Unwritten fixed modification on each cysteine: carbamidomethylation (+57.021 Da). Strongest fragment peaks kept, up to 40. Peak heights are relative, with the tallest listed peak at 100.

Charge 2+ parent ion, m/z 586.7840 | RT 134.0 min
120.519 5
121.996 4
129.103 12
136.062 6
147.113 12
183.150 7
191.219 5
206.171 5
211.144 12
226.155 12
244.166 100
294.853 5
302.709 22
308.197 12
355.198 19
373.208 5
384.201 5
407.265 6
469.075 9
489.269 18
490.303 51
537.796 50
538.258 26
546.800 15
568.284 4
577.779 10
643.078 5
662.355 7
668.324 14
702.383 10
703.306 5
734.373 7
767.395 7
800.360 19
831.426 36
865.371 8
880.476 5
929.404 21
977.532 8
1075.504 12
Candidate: PPLVT[+79.9663]PDEPK (99%)
Mods: phosphorylation on T5
Chemical formula: C50H82N11O19P
Calculated monoisotopic mass: 1171.5526 Da
Protein match: Ubiquitin carboxyl-terminal hydrolase 5 (USP5, P45974)
Observed mass: 1171.553 Da
Termini: one end was not made by the enzyme
Assigned peaks:
m/z 147.113: y(1)
m/z 244.166: y(2)
m/z 373.208: y(3)
m/z 865.371: y(7)
m/z 1075.504: y(9)
m/z 538.258: y(9)^2+
m/z 308.197: b(3)
m/z 407.265: b(4)
m/z 800.360: b(7)
m/z 929.404: b(8)
m/z 129.103: y(1)-H2O
m/z 226.155: y(2)-H2O
m/z 355.198: y(3)-H2O
m/z 668.324: y(6)-H3PO4
m/z 767.395: y(7)-H3PO4
m/z 384.201: y(7)-H3PO4^2+
m/z 880.476: y(8)-H3PO4
m/z 977.532: y(9)-H3PO4
m/z 489.269: y(9)-H3PO4^2+
m/z 490.303: b(5)-H3PO4
m/z 702.383: b(7)-H3PO4
m/z 831.426: b(8)-H3PO4
m/z 537.796: precursor-H3PO4^2+
m/z 577.779: precursor-H2O^2+
m/z 183.150: internal PL-CO
m/z 211.144: internal PL
m/z 703.306: internal PLVT[+79.9663]PD

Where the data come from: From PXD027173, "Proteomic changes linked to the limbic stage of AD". The origin of the sample is Homo sapiens. Experimental condition: material: brain tissue, hippocampal formation; clinical group: Alzheimer's disease (Braak stage III-IV); extract: Fe(III)-IMAC phosphopeptide enrichment. Proteolysis: trypsin. The measurements used Q Exactive HF as the mass spectrometer and HCD for fragmentation.